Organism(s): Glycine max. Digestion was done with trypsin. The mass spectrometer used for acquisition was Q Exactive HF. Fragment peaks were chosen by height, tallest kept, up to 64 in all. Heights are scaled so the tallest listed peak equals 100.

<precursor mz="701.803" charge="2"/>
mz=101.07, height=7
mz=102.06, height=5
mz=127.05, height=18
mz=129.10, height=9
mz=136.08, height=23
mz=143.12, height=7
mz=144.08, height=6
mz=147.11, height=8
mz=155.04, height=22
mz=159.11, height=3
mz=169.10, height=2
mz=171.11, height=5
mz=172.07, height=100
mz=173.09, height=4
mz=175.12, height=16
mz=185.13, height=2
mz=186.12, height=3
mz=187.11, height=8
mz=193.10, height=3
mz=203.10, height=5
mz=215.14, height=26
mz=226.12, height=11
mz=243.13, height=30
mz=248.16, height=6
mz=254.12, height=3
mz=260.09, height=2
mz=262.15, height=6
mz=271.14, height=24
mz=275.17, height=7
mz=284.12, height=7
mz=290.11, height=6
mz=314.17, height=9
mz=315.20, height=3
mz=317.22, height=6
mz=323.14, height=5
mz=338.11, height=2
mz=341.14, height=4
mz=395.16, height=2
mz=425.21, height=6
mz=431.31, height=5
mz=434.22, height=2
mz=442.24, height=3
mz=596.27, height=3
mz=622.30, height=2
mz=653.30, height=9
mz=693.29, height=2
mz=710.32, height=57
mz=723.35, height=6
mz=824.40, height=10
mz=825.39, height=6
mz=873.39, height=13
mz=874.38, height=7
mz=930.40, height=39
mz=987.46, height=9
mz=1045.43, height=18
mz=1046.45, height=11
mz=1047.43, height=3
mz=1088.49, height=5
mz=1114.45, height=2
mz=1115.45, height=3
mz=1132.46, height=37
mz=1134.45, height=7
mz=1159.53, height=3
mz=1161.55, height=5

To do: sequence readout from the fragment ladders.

The precursor ion at m/z 701.803 carries charge 2+, so its neutral mass is 1401.591 Da.

We read the y series from the C-terminus, starting from water plus a proton (19.018):
y1 175.12: +156.10 = R
y2 262.15: +87.03 = S
y3 425.21: +163.06 = Y
y5 596.27: +171.06 = perhaps G + N (order unknown)
y6 653.30: +57.03 = G
y7 710.32: +57.02 = G
y8 873.39: +163.07 = Y
y9 930.40: +57.01 = G
y10 1045.43: +115.03 = D
y11 1132.46: +87.03 = S
From the final y ion to the full peptide (MH+): 270.14 = perhaps N + R (order unknown)

Here is the b series, read from the N-terminus and starting from a proton (1.007):
b2 172.07: +171.06 = perhaps G + N (order unknown)
b3 271.14: +99.07 = V
b 693.29: +422.15 = an unresolved gap

So far the sequence reads [171.06]VSDGYGG[171.06]YSR, with masses in place of the unread parts.

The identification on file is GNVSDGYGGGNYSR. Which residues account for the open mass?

- GN: calculated 171.064, observed 171.06
- GN: calculated 171.064, observed 171.06
The whole peptide comes to 1401.591 Da, against 1401.591 measured.

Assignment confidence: 99%
Peaks accounted for:
172.07: b2
710.32: y7
930.40: y9
1132.46: y11
271.14: b3
136.08: imm Y
155.04: b2-17
1045.43: y10
175.12: y1
873.39: y8
653.30: y6
187.11: int. VS
425.21: y3
144.08: a2
262.15: y2
341.14: b4-17
1115.45: y11-17
159.11: int. VS-28
596.27: y5
254.12: b3-17
693.29: b7
1114.45: y11-18
260.09: int. SDG
169.10: int. VS-18